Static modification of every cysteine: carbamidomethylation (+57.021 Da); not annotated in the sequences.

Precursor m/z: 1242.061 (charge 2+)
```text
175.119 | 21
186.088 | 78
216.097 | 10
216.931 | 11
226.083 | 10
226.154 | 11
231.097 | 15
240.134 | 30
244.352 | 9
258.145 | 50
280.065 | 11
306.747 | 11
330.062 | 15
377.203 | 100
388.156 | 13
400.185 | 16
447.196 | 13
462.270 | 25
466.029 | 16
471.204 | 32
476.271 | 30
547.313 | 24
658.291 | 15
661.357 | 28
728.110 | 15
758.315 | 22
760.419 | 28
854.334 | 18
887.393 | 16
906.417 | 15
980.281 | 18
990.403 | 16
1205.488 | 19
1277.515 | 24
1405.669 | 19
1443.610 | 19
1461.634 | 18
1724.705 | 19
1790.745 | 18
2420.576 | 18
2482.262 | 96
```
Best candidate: NANFTGEHFADQEFDVNAVTEK
Assignment confidence: fairly high
Modified residues: none
Elemental formula: C108H155N29O39
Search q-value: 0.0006
Observed mass: 2482.107 Da
Order not fixed by the main ion series: N1-A2, N3-F4, T5-D15, T20-K22
Explained peaks: y3 377.203, b2 186.088, y2-H2O 258.145, y4 476.271, y6 661.357, y7 760.419, y5 547.313, b13-H2O 1443.610, b8-NH3 854.334, int(DVNA) 400.185, b4 447.196

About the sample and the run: Proteomics-type runs of Bacillus samples. Recorded for this sample: organism: Bacillus sp. Protease for the digest: trypsin.